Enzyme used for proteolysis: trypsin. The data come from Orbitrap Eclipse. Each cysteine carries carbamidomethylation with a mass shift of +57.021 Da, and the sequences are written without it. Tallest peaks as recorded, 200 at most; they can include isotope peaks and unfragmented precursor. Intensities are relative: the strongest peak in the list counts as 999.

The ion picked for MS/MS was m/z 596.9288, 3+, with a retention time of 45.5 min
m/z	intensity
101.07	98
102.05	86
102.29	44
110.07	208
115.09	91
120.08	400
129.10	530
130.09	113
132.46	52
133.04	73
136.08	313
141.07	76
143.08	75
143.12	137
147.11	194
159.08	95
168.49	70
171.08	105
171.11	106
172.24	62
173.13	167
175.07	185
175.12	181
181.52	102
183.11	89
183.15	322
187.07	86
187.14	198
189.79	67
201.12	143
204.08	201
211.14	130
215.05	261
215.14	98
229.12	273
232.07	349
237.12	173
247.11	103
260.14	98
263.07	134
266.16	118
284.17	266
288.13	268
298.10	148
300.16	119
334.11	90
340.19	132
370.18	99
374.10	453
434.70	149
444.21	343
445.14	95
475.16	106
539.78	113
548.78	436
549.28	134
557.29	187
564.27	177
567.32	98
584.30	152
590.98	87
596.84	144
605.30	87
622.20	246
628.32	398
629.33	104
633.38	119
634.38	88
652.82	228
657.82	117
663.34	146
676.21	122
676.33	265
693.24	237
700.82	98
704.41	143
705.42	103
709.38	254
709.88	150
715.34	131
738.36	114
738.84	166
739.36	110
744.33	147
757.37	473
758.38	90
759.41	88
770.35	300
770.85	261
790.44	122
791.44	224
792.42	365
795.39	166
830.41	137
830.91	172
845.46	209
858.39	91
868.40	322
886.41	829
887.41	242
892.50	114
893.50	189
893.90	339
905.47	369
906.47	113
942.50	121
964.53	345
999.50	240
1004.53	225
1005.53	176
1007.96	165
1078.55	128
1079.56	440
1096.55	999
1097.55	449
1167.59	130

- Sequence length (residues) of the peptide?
  15 residues in total.

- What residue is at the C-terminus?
  K = lysine.

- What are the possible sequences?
  1) ACQDM(+15.99)APIEEALCHK: 99%

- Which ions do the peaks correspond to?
  147.11: y1, 284.17: y2, 444.21: y3, 557.29: y4, 628.32: y5, 757.37: y6, 886.41: y7, 999.50: y8, 1096.55: y9, 548.78: y9^2, 1167.59: y10, 584.30: y10^2, 657.82: y11^2, 715.34: y12^2, 232.07: b2, 475.16: b4, 622.20: b5, 693.24: b6, 129.10: y1-H2O, 130.09: y1-NH3, 266.16: y2-H2O, 370.18: y6-H2O^2, 868.40: y7-H2O, 434.70: y7-H2O^2, 1078.55: y9-H2O, 539.78: y9-H2O^2, 770.35: y13-H2O^2, 676.21: b6-NH3, 204.08: a2, 334.11: int. DM(+15.99)A, 340.19: int. PIE, 101.07: Q immonium, 102.05: E immonium, 110.07: H immonium, 133.04: C(cam) immonium, 549.28: y9^2+i, 758.38: y6+i, 770.85: y13-H2O^2+i, 887.41: y7+i, 1097.55: y9+i
Likely also present: TWIEVSGSSAR, charge 2, m/z 596.80; its peaks: 175.12: y1, 288.13: b2, 564.27: y6, 629.33: b5, 663.34: y7, 905.47: y9